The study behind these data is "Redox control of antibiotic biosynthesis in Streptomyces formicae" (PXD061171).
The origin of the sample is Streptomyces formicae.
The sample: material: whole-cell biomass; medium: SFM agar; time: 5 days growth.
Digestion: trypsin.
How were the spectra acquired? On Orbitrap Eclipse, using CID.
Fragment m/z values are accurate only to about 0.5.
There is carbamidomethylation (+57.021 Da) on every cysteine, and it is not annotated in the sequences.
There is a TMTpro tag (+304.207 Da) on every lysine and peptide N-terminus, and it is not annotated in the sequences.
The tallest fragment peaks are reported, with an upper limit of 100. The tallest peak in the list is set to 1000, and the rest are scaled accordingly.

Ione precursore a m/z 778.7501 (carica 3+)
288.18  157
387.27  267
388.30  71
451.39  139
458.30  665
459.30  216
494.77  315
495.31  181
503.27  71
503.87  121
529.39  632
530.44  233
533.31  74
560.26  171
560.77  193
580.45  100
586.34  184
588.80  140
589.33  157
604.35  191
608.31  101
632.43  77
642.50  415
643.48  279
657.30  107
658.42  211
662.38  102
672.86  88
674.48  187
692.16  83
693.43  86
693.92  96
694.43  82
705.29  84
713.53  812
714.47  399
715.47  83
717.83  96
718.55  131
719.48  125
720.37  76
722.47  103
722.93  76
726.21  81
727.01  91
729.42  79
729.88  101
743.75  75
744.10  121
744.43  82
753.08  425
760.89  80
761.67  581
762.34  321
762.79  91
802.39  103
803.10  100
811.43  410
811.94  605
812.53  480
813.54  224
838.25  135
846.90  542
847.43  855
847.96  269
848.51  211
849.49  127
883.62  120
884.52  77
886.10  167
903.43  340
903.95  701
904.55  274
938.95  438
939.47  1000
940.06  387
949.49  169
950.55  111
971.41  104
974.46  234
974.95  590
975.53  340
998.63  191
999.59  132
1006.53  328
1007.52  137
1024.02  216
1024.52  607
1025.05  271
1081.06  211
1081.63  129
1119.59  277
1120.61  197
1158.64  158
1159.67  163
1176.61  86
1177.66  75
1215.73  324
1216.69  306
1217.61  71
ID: EVADETGLGCDAVALAAVLR, 99%
Modifications: only the fixed ones
Bond coverage: 16 of 19
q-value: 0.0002
Taxon: Streptomyces formicae
Peak assignments: y2 (288.18), y3 (387.27), y3 isotope (388.30), y4 (458.30), y4 isotope (459.30), y5 (529.39), y5 isotope (530.44), b2 (533.31), b3-H2O (586.34), b3 (604.35), y12++ (608.31), y6 (642.50), y14++ (693.43), y7 (713.53), y7 isotope (714.47), y15++ (744.10), b12-H2O++ (753.08), b12++ (762.34), b13++ (811.43), y8 (812.53), y8 isotope (813.54), b14++ (846.90), y9 (883.62), y9 isotope (884.52), b15++ (903.43), b16++ (938.95), b6 (949.49), b6 isotope (950.55), b17++ (974.95), y10 (998.63), y10 isotope (999.59), b7 (1006.53), b7 isotope (1007.52), b18++ (1024.02), b8 (1119.59), b8 isotope (1120.61), y11 or b9-H2O (1158.64), b9 (1176.61), b9 isotope (1177.66), y12 (1215.73), y12 isotope (1216.69)